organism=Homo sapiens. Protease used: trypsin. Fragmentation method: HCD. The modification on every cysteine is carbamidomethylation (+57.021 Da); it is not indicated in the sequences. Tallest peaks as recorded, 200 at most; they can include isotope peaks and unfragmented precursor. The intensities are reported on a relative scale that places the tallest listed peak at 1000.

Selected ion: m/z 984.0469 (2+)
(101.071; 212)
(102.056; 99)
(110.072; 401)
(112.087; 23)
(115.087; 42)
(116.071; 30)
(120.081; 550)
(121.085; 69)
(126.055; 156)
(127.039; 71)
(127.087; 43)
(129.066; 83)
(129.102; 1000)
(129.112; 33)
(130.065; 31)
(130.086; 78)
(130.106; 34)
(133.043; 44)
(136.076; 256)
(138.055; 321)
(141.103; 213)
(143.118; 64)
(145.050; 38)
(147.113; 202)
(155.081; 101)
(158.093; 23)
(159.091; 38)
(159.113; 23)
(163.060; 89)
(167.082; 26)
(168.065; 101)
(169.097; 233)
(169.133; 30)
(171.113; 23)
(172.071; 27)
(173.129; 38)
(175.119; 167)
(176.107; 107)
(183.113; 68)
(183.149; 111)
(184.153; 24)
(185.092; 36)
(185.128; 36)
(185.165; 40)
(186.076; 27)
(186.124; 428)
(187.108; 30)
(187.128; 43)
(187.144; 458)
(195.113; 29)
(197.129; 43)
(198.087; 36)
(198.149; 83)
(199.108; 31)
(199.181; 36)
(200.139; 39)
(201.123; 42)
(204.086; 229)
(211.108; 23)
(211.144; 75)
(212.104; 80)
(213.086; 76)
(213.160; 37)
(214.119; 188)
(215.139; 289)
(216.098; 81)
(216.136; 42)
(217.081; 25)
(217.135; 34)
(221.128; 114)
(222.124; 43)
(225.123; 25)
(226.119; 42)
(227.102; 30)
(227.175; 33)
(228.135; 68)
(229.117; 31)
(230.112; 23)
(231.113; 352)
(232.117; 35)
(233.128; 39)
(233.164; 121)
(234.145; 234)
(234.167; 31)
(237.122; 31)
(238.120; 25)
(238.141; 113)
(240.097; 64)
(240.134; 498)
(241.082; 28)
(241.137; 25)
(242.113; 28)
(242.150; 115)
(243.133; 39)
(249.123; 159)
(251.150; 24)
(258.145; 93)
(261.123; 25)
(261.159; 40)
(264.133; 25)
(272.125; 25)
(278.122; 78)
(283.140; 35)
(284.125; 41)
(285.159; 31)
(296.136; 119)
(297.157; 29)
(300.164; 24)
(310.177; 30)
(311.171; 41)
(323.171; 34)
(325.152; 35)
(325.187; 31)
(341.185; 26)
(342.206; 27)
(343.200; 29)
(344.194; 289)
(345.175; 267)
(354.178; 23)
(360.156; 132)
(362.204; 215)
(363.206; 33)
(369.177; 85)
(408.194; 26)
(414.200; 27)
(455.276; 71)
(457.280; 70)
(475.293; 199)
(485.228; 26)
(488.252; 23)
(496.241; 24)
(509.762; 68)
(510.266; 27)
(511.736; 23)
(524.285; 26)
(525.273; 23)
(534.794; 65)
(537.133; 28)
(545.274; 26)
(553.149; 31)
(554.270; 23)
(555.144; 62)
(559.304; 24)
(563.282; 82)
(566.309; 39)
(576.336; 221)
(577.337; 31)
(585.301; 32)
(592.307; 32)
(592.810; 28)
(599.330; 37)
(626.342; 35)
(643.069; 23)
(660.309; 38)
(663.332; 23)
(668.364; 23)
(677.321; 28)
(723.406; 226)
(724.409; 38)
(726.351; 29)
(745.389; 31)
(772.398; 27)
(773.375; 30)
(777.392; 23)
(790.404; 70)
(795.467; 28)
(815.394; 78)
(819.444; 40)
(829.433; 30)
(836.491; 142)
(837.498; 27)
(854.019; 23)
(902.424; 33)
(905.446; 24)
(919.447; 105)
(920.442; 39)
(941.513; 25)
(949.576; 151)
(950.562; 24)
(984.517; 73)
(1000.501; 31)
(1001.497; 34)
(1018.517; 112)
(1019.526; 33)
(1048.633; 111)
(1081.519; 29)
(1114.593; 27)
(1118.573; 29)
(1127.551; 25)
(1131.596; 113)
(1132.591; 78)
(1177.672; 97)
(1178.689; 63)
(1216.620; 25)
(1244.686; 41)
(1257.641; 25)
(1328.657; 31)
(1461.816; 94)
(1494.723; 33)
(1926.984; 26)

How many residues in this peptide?
Residues: 17.

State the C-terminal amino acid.
Lysine (K)

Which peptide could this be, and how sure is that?
FTEKGNLEVLLFTIQSK
Probability correct: 99%
Close rivals: n/a

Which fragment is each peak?
147.113 y1 +K
234.145 y2 +S
362.204 y3 +Q
475.293 y4 +I
576.336 y5 +T
723.406 y6 +F
836.491 y7 +L
949.576 y8 +L
1048.633 y9 +V
1177.672 y10 +E
1461.816 y13 +GNL
795.467 y14^2 +K
249.123 b2 +FT
563.282 b5 +EKG
677.321 b6 +N
790.404 b7 +L
919.447 b8 +E
1018.517 b9 +V
509.762 b9^2
1131.596 b10 +L
566.309 b10^2
1244.686 b11 +L
129.102 y1-H2O
130.086 y1-NH3
216.136 y2-H2O
344.194 y3-H2O
345.175 y3-NH3
457.280 y4-H2O
559.304 y5-NH3
231.113 b2-H2O
360.156 b3-H2O
488.252 b4-H2O
545.274 b5-H2O
660.309 b6-NH3
772.398 b7-H2O
773.375 b7-NH3
902.424 b8-NH3
1000.501 b9-H2O
1001.497 b9-NH3
1114.593 b10-NH3
221.128 a2
325.187 int(TIQ-H2O)
343.200 int(TIQ)
414.200 int(GNLE)
101.071 Imm-Q
102.056 Imm-E
120.081 Imm-F
121.085 Imm-F M+1
232.117 b2-H2O M+1
363.206 y3 M+1
510.266 b9^2 M+1
577.337 y5 M+1
724.409 y6 M+1
837.498 y7 M+1
1019.526 b9 M+1
1132.591 b10 M+1

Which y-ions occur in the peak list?
y1, y2, y3, y4, y5, y6, y7, y8, y9, y10, y13 and y14.

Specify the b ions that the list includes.
b2, b5, b6, b7, b8, b9, b10 and b11.

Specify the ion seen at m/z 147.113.
The ion observed at m/z 147.113 is y1. It represents the last residue (K), charge 1+.

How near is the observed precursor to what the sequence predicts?
The calculated m/z comes out at 984.0460, for an error of +0.9 ppm.